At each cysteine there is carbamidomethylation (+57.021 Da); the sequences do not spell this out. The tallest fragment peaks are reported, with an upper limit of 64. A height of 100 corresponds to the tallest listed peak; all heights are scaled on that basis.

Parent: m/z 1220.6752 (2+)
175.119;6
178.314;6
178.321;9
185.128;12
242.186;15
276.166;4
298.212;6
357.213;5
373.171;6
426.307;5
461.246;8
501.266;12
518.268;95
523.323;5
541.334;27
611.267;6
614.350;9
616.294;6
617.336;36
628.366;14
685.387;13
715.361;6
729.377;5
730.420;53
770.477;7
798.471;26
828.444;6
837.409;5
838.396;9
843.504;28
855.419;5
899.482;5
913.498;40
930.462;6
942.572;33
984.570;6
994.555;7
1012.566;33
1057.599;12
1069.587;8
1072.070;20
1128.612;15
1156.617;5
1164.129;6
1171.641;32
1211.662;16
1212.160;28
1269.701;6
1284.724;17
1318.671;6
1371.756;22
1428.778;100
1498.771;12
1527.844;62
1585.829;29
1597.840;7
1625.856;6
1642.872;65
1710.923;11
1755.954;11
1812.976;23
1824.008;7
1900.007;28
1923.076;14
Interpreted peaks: y1 175.119 | y2 276.166 | y4 461.246 | y5 518.268 | y6 617.336 | y7 730.420 | y8 843.504 | y9 942.572 | y10 1057.599 | y11 1171.641 | y12 1284.724 | y13 1371.756 | y14 1428.778 | y15 1527.844 | y16 1642.872 | y17 1755.954 | y18 1812.976 | y19 1900.007 | y21++ 1072.070 | y22++ 1128.612 | y23++ 1164.129 | b2 185.128 | b3 298.212 | b4 426.307 | b5 541.334 | b6 628.366 | b7 685.387 | b8 798.471 | b9 913.498 | b10 1012.566 | b11 1069.587 | b12 1156.617 | b13 1269.701 | b15 1498.771 | b16 1597.840 | b17 1710.923 | b18 1824.008 | b19 1923.076 | y16-NH3 1625.856 | b5-H2O 523.323 | b10-H2O 994.555 | a8 770.477 | a10 984.570 | prec-H2O++ 1211.662 | prec-NH3++ 1212.160 | int(LK) 242.186 | int(LKD) 357.213 | int(DSGI) 373.171
Candidates, best first: {"IALKDSGIDVGSINDVILVGGQTR": "99%"}
Chemical formula: C105H182N30O36
Error: +1.0 ppm
Share of listed intensity explained: 89%
Backbone bonds with an ion: 22 of 23
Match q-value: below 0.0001
Measured neutral mass: 2439.336 Da

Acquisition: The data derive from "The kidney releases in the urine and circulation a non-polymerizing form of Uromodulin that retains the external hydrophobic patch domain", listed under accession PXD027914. Immunoprecipitation with anti-THP+EHP antibody; urea denaturation, TCEP reduction, chloroacetamide alkylation, PNGase F deglycosylation, trypsin/LysC or chymotrypsin digestion, C18 cleanup; Orbitrap Fusion Lumos (CID or EThcD) or Exploris 480 with FAIMS. Experimental condition: organism: Homo sapiens; method: Orbitrap Fusion Lumos, trypsin digest, EThcD. Protease for the digest: trypsin. The fragmentation method was HCD.